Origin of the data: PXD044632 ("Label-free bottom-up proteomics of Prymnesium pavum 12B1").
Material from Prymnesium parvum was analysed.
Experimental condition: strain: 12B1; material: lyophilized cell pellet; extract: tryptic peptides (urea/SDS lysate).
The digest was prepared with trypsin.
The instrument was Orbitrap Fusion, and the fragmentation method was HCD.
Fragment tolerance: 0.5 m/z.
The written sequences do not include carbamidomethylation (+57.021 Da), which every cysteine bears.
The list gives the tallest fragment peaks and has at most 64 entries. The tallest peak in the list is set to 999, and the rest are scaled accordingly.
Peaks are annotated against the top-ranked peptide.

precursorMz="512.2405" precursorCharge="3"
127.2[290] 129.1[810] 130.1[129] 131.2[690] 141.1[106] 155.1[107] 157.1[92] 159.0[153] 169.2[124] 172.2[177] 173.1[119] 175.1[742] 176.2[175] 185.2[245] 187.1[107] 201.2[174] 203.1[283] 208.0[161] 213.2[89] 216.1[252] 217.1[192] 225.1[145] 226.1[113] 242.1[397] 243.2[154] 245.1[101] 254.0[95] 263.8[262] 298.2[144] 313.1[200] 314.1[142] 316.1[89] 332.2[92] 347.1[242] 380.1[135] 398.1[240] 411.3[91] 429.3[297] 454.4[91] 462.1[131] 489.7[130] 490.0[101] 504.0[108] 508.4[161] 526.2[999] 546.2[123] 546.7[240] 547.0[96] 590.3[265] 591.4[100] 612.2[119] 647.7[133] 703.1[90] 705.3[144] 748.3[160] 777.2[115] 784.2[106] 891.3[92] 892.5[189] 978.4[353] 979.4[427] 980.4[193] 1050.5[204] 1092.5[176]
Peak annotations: 175.1 [y1]; 347.1 [y3]; 462.1 [y4]; 590.3 [y5]; 705.3 [y6]; 891.3 [y8]; 978.4 [y9]; 489.7 [y9++]; 546.2 [y10++]; 242.1 [b2]; 313.1 [b3]; 225.1 [b2-NH3]; 591.4 [y5 isotope]
ID: LQAMISDADKDGDR - 99%
Mods: none
Calculated mass: 1533.7093 Da
Mass error: -6.3 ppm
Bonds covered: 10 of 13
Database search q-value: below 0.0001
From protein: Fimbrin (AB1Y20_004767, A0AB34IXE3)
Protein positions: 224-237
Taxon: Prymnesium parvum
Measured neutral mass: 1533.700 Da
Residues whose order the peaks leave open: L1-Q2, D7-A8, G12-D13